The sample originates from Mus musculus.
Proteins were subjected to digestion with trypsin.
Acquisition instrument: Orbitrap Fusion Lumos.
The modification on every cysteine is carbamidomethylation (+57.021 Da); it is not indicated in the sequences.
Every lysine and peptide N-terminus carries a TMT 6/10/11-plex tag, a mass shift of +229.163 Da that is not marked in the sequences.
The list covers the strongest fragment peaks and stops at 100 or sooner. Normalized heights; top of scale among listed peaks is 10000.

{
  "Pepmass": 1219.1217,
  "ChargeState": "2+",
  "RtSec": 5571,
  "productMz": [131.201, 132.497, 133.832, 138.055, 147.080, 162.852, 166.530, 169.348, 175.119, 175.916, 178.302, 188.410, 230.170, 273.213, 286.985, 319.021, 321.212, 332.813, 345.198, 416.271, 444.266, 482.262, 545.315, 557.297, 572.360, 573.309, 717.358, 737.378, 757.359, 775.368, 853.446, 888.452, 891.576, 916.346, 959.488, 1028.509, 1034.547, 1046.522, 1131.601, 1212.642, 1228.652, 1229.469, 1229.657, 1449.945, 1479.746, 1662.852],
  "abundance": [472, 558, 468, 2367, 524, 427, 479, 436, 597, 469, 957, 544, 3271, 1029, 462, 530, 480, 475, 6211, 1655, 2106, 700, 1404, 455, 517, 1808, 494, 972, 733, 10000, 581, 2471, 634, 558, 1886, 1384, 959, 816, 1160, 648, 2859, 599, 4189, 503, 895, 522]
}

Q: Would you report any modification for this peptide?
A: Nope.

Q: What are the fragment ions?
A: 175.119 = y_1 +R | 737.378 = y_7 | 1034.547 = y_10 +PTV | 1131.601 = y_11 +P | 1228.652 = y_12 +P | 345.198 = b_1 +D | 444.266 = b_2 +V | 573.309 = b_3 +E | 775.368 = b_5 +SD | 888.452 = b_6 +L | 959.488 = b_7 +A | 1046.522 = b_8 +S | 557.297 = y_11-H2O^2+ | 757.359 = b_5-H2O | 1028.509 = b_8-H2O | 416.271 = a_2 | 545.315 = a_3 | 482.262 = int. PPTVS | 230.170 = whole tag | 1229.657 = y_12 iso1

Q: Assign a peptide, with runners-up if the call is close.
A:
1. DVESDLASYPPPTVSSSLTSR, almost certain

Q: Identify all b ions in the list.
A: b1, b2, b3, b5, b6, b7 and b8.

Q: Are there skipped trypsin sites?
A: The peptide contains none.

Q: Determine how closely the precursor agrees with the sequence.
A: The deviation from the calculated m/z of 1219.1184 is +2.7 ppm.

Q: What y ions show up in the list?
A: y1, y7, y10, y11 and y12.